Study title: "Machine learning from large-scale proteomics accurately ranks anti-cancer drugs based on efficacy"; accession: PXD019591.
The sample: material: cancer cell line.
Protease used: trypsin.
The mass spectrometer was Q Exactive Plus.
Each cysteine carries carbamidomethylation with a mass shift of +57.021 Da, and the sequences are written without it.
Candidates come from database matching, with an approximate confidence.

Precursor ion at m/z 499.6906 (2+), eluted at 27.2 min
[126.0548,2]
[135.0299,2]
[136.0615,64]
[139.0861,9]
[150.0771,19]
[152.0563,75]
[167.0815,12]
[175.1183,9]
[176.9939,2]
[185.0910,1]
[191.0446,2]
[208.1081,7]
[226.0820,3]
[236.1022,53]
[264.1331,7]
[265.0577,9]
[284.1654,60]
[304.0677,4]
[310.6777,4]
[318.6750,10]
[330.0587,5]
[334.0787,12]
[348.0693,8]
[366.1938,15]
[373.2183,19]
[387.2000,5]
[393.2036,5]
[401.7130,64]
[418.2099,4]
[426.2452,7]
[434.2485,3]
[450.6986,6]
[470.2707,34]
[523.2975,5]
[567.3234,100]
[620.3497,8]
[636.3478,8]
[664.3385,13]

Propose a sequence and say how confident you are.
S(+79.97)PS(+79.97)PPPTR (0.99)

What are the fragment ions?
167.0815 = b2-H3PO4 | 175.1183 = y1 | 265.0577 = b2 | 284.1654 = y5²⁺ | 318.6750 = y6-H3PO4²⁺ | 334.0787 = b3-H3PO4 | 373.2183 = y3 | 450.6986 = precursor-H3PO4²⁺ | 470.2707 = y4 | 567.3234 = y5 | 636.3478 = y6-H3PO4

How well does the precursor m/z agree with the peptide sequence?
Theory gives m/z 499.6908; the error is then -0.5 ppm.

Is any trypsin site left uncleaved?
It has none.

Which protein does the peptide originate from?
Serine/arginine repetitive matrix protein 1 (SRRM1, Q8IYB3), residues 549 to 556.